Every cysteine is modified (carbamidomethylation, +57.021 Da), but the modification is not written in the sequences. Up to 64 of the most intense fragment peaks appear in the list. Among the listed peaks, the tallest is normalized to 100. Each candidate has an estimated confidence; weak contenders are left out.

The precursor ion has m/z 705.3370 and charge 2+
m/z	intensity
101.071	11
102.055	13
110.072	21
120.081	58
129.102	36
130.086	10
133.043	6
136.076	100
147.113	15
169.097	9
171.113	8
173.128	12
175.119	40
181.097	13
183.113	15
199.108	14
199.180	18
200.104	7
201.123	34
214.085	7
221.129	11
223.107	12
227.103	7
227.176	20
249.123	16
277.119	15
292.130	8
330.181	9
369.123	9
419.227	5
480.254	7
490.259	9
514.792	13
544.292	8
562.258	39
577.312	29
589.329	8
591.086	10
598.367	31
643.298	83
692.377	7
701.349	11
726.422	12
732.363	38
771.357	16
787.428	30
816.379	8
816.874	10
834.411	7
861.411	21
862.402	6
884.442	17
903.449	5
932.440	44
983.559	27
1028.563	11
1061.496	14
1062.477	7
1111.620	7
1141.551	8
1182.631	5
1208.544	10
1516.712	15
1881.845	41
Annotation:
175.12: y_1
562.26: y_6
732.36: y_8
861.41: y_9
932.44: y_10
1061.50: y_11
1208.54: y_12
201.12: b_2
183.11: b_2-H2O
330.18: b_3-H2O
173.13: a_2
102.06: imm E
120.08: imm F
Possible identities:
1. VTFEAEGLGGGTDR via the M+1 peak | probable
Formula: C59H93N17O23 | Precursor neutral mass: 1408.659 Da (M+1 peak) | Residues the ladder does not order: V1-T2, G7-L8, G9-D13

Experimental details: The specimen is from Trypanosoma brucei. Sample conditions: material: cells; time: bloodstream form. Proteolysis was carried out with trypsin. Note that the instrument was Q Exactive. The peak lists were processed by MaxQuant, which moves fragments of known charge to their 1+ m/z.